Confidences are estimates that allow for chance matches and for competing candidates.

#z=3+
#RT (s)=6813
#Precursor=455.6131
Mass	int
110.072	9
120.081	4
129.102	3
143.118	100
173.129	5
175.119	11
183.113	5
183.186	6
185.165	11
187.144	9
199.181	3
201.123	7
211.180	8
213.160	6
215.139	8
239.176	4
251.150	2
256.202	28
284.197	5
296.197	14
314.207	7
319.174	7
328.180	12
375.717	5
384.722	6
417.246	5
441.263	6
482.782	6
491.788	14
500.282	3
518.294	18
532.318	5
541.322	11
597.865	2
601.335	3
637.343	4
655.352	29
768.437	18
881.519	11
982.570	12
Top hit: [Carbamidomethyl]-ILVTLLHTLER 85%
PTMs: carbamidomethylation on the N-terminus
Mass error: -0.9 ppm
Protein: Acetyl-CoA acetyltransferase, cytosolic (ACAT2, Q9BWD1)
Residues: 362-372
Species: Homo sapiens
Measured neutral mass: 1363.817 Da
Residues the ladder does not order: L9-E10
Assignments: 143.118 is a1, 655.352 is y5, 256.202 is a2, 768.437 is y6, 518.294 is y4, 491.788 is y8^2, 296.197 is internal-LVT-18, 982.570 is y8, 328.180 is y5^2, 175.119 is y1, 881.519 is y7, 185.165 is internal-LV-28, 541.322 is y9^2, 110.072 is H immonium, 187.144 is internal-TL-28, 215.139 is internal-TL, 201.123 is internal-VT, 319.174 is y5-18^2, 314.207 is internal-LVT, 482.782 is y8-18^2, 384.722 is y6^2, 213.160 is internal-LV, 441.263 is y7^2, 532.318 is y9-18^2, 173.129 is internal-VT-28, 375.717 is y6-18^2, 417.246 is y3, 183.113 is internal-VT-18, 284.197 is b2, 637.343 is y5-18, 500.282 is y4-18, 251.150 is internal-LH, 597.865 is y10^2

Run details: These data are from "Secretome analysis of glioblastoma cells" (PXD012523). This sample is of Homo sapiens origin. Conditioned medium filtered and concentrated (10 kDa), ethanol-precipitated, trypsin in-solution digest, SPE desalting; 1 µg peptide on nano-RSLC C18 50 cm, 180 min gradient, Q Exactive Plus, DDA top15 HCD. The sample: strain: LN308 glioblastoma cell line; material: conditioned medium (secretome); medium: serum-free DMEM; extract: ethanol-precipitated proteins, tryptic digest. The peptides result from digestion with trypsin. Dissociation method: HCD.